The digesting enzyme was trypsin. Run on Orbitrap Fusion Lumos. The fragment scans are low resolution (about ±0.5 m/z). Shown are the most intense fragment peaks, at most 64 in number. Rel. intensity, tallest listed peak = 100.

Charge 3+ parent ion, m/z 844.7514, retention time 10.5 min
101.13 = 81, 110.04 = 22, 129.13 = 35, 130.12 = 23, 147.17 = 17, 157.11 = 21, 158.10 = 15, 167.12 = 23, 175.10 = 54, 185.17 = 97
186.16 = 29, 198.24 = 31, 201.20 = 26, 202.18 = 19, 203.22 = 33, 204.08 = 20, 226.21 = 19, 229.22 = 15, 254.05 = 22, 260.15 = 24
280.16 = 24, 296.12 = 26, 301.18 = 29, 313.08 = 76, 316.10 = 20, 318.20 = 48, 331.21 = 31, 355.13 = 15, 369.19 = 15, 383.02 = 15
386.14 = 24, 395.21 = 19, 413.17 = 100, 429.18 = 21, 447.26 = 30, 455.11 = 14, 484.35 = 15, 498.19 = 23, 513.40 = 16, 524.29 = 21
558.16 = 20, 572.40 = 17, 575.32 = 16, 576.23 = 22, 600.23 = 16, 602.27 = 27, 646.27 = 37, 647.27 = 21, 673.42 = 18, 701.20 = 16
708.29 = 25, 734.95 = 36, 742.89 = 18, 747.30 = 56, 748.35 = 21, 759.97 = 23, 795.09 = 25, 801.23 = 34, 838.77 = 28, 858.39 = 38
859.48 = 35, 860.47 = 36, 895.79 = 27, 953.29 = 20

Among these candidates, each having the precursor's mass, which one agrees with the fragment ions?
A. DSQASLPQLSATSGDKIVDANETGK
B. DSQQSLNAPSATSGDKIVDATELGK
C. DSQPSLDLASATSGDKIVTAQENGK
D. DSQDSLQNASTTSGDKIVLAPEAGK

C = DSQPSLDLASATSGDKIVTAQENGK. Matched b and y ions stand at 5 for A, 4 for B, 16 for C and 8 for D.

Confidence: 99%
Marked peaks: 129.13 -> y1-H2O; 147.17 -> y1; 175.10 -> a2; 185.17 -> b2-H2O; 203.22 -> b2; 301.18 -> y3-NH3; 313.08 -> b3-H2O; 318.20 -> y3; 331.21 -> b3; 447.26 -> y4; 498.19 -> b5-NH3; 575.32 -> y5; 646.27 -> y6; 734.95 -> y22(3+); 747.30 -> y7; 748.35 -> y7 13C; 759.97 -> y15(2+); 895.79 -> y18(2+); 953.29 -> y19(2+)